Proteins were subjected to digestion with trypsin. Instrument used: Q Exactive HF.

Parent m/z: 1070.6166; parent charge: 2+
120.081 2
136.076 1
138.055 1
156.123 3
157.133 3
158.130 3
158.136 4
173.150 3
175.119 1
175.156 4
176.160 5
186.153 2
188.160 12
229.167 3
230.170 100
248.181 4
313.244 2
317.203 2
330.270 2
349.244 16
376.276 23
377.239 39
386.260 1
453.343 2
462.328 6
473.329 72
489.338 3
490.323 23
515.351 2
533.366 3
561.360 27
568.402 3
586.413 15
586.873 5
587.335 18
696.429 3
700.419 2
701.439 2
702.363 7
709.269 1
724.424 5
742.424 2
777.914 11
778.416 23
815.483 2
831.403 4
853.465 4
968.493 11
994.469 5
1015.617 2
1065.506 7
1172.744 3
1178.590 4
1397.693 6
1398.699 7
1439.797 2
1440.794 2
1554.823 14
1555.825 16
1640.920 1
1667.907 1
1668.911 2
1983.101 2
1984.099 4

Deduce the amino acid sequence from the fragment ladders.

Precursor: m/z 1070.6166; charge: 2+; neutral mass: 2139.219 Da.

y ladder, read from the C-terminal end, beginning with water plus a proton (19.018):
y1 376.276: +357.258 = K(+229.16)
y2 473.329: +97.053 = P
y3 586.413: +113.084 = L/I
y4 701.439: +115.026 = D
y5 815.483: +114.044 = N
y6 1172.744: +357.261 = K(+229.16)
Spacing between the final y ion and MH+: 967.48 = a stretch that the mass alone does not identify

b series, read from the N-terminus, starting from a proton (1.007):
b1 377.239: +376.232 = F with the terminal +229.16
b2 490.323: +113.084 = L/I
b3 561.360: +71.037 = A
b4 724.424: +163.064 = Y
b5 853.465: +129.041 = E
b6 968.493: +115.028 = D
b8 1439.797: +471.304 = a gap that fits K(+229.16) + N (order open)
b9 1554.823: +115.026 = D
b10 1667.907: +113.084 = L/I
MH+ - H2O - last b ion: 454.31 = a gap that fits K(+229.16) + P (order open)

matched_peptide = [TMT6plex]-FLAYEDK[TMT6plex]NDIPK[TMT6plex]; calculated_mass = 2139.218 Da. The steps do not tell L from I, so the letters chosen there are not shown by the ladders.

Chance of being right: 99%
Interpreted peaks:
376.276 → y1
473.329 → y2
586.413 → y3
701.439 → y4
815.483 → y5
1172.744 → y6
586.873 → y6++
377.239 → b1
490.323 → b2
561.360 → b3
724.424 → b4
853.465 → b5
968.493 → b6
1439.797 → b8
1554.823 → b9
777.914 → b9++
1667.907 → b10
568.402 → y3-H2O
349.244 → a1
462.328 → a2
533.366 → a3
696.429 → a4
587.335 → DK[TMT6plex]N internal
700.419 → K[TMT6plex]NDI internal
702.363 → DK[TMT6plex]ND internal
120.081 → imm. F
136.076 → imm. Y
230.170 → tag ion
1440.794 → b8 M+1
1555.825 → b9 M+1